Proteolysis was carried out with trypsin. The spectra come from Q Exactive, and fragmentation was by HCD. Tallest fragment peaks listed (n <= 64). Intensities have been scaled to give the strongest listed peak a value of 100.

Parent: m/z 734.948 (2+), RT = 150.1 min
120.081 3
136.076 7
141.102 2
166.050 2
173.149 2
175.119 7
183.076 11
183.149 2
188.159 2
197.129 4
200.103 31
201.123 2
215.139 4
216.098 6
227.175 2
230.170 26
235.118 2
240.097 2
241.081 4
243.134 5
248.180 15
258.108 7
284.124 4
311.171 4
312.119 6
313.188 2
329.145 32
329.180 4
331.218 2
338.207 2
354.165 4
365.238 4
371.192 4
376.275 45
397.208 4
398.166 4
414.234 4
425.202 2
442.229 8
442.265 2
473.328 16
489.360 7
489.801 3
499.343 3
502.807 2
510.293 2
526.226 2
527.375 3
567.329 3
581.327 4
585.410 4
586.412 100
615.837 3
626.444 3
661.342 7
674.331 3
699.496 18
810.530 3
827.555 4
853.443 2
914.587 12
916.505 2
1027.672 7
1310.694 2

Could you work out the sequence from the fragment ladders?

For the precursor at m/z 734.948 in charge state 2+, the neutral mass is 1467.881 Da.

From the C-terminus, the y series, with water plus one proton (19.018) as its origin:
y1 376.275: +357.257 = K(+229.16)
y2 489.360: +113.085 = L/I
y3 586.412: +97.052 = P
y4 699.496: +113.084 = L/I
y5 827.555: +128.059 = Q
y6 914.587: +87.032 = S
y7 1027.672: +113.085 = L/I
How far from the last y ion to MH+? 441.22 = a gap of unknown composition

In the b series, reading runs from the N-terminus and begins at a proton (1.007):
b2 200.103: +199.096 = tentatively A + Q, order unknown
b3 329.145: +129.042 = E
b4 442.229: +113.084 = L/I

Result: (199.096 Da)ELLSQLPLK(+229.16), incomplete where a mass is shown. Leu and Ile weigh the same, so both are written L.

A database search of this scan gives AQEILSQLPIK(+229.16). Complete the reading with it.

The gap of 199.096 is AQ, calculated 199.096.
Total: 1467.886 Da calculated, 1467.881 Da from the precursor.

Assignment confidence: 0.99
Labelled peaks: 183.076 b2-NH3, 200.103 b2, 201.123 internal-LS, 215.139 internal-EI-CO, 216.098 internal-SQ, 227.175 internal-IL, 230.170 cleaved tag, 240.097 internal-QE-H2O, 243.134 internal-EI, 258.108 internal-QE, 311.171 internal-LSQ-H2O, 312.119 b3-NH3, 329.145 b3, 329.180 internal-LSQ, 371.192 internal-QEI, 376.275 y1, 414.234 a4, 425.202 b4-NH3, 442.229 b4, 442.265 internal-ILSQ, 489.360 y2, 586.412 y3, 699.496 y4, 810.530 y5-NH3, 827.555 y5, 914.587 y6, 1027.672 y7